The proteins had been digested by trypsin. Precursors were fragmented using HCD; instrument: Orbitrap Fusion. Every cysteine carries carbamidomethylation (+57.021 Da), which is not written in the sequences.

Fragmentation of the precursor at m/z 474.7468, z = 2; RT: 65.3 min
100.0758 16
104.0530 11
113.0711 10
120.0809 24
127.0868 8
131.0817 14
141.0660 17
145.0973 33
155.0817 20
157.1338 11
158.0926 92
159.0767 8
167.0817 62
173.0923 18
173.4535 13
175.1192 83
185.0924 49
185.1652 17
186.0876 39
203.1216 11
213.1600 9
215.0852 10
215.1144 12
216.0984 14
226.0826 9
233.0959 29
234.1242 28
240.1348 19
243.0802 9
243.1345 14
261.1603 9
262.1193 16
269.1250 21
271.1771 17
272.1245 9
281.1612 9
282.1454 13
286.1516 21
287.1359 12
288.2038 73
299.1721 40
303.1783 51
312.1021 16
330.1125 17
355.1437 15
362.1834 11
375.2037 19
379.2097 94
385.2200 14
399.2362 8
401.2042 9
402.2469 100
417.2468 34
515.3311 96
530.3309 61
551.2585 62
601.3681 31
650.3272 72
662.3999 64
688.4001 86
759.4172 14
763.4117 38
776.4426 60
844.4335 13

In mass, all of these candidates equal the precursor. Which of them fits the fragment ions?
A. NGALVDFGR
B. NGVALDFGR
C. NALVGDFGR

Select C (NALVGDFGR).

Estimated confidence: 85%
Runners-up: EMSALEIR [5%]
Fragment matches, assuming the first:
y(3) 379.2097
a(2) 158.0926
y(1) 175.1192
y(6) 650.3272
y(5) 551.2585
b(3) 299.1721
b(2) 186.0876
y(7) 763.4117
immonium F 120.0809
a(3) 271.1771
b(3)-NH3 282.1454
y(2)-NH3 215.1144
y(3)-NH3 362.1834
b(3)-H2O 281.1612
int(VGD) 272.1245
Probable co-eluting peptide: ATNFLVGAR (2+, m/z 474.77): b(2) 173.0923, b(3) 287.1359, y(3) 303.1783, y(4) 402.2469, y(5) 515.3311, y(6) 662.3999, y(7) 776.4426